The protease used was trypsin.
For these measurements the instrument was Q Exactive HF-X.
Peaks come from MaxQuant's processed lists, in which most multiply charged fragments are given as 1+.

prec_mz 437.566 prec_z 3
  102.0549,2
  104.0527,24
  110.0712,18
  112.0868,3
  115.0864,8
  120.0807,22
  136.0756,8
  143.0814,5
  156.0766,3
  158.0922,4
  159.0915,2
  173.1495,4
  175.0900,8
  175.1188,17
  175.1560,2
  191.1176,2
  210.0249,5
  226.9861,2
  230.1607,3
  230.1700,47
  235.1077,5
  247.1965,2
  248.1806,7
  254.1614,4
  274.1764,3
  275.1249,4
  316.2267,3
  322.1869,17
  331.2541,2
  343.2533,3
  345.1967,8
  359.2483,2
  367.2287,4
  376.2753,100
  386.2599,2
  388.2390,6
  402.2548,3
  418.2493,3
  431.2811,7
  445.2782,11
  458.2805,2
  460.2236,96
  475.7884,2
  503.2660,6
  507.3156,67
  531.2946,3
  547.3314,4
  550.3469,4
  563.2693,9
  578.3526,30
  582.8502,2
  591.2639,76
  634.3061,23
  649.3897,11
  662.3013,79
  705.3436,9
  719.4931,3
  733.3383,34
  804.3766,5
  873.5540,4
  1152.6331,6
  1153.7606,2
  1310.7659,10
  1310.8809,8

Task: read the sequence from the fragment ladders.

The precursor's neutral mass is 1309.676 Da, given m/z 437.566 and charge 3+.

y series, read from the C-terminus, starting from water plus a proton (19.018):
y1 376.2753: +357.2575 = K(+229.16)
y2 507.3156: +131.0403 = M
y3 578.3526: +71.0370 = A
y4 649.3897: +71.0371 = A
Going from the last y ion to the whole peptide (MH+): 661.29 = a gap (residues unknown)

b ladder (N-terminus first), start = proton (1.007):
b1 345.1967: +344.1894 = D with the terminal +229.16
b2 460.2236: +115.0269 = D
b3 591.2639: +131.0403 = M
b4 662.3013: +71.0374 = A
b5 733.3383: +71.0370 = A
b6 804.3766: +71.0383 = A
Difference between MH+ less water and the last b ion: 488.30 = a gap, perhaps K(+229.16) + M

The sequence assigned to this spectrum is (tmt)-DDMAAAMK(tmt), and its computed mass is 1309.678 Da.

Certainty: 0.99
Explained peaks: 104.0527 -> Imm-M, 115.0864 -> internal AA-CO, 143.0814 -> internal AA, 230.1700 -> whole tag, 254.1614 -> y2 2+, 345.1967 -> b1, 359.2483 -> y1-NH3, 376.2753 -> y1, 460.2236 -> b2, 507.3156 -> y2, 563.2693 -> a3, 578.3526 -> y3, 591.2639 -> b3, 634.3061 -> a4, 649.3897 -> y4, 662.3013 -> b4, 705.3436 -> a5, 733.3383 -> b5, 804.3766 -> b6